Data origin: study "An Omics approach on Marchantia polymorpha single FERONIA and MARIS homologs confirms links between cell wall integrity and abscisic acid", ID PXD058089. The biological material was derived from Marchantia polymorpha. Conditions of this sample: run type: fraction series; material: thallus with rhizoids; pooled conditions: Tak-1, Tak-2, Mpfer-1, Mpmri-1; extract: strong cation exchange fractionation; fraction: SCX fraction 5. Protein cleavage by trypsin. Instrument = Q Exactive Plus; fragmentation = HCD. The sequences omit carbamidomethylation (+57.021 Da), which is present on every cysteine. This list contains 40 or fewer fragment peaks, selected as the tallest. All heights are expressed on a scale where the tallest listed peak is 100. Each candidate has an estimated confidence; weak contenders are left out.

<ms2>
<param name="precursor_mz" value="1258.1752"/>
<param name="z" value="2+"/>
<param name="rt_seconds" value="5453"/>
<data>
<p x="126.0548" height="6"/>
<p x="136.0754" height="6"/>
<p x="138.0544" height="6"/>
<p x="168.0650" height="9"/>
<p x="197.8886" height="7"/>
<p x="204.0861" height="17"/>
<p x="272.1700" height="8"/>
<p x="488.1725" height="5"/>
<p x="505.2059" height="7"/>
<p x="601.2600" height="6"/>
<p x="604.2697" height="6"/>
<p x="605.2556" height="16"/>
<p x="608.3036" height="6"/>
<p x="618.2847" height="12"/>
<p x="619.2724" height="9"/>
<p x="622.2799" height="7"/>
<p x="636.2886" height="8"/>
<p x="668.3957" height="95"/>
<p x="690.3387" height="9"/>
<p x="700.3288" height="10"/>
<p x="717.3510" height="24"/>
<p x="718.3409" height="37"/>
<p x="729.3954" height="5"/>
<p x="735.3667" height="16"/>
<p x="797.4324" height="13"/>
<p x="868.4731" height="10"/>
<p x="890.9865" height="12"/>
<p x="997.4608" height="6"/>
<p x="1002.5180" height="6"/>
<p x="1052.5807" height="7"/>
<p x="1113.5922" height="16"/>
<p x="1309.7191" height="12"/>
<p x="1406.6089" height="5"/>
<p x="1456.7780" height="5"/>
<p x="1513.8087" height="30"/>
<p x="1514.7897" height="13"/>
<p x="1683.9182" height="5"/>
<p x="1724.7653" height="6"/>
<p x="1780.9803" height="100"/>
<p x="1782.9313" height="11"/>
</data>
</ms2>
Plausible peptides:
#1 LNTGSYVPAVGFGTVALAEPPEVVK (0.90)
Mods: none
Elemental formula: C116H183N27O35
Monoisotopic mass: 2514.3370 Da
Error: -0.5 ppm
Share of listed intensity explained: 68%
Bond coverage: 10 of 24
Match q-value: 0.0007
Protein: NADP-dependent oxidoreductase domain-containing protein (AXG93_1971s1000, A0A176WJ60)
Neutral mass: 2514.336 Da
Residues the ladder does not order: L1-Y6, A9-V10, G13-V15, A16-L17, P20-K25
Matched peaks: immonium Y = 136.0754, b6-18 = 618.2847, b6-17 = 619.2724, b6 = 636.2886, y6 = 668.3957, b7-18 = 717.3510, b7-17 = 718.3409, b7 = 735.3667, y7 = 797.4324, y8 = 868.4731, y18^2 = 890.9865, b10 = 1002.5180, y10 = 1052.5807, y13 = 1309.7191, y14 = 1456.7780, y15 = 1513.8087, y17 = 1683.9182, y18 = 1780.9803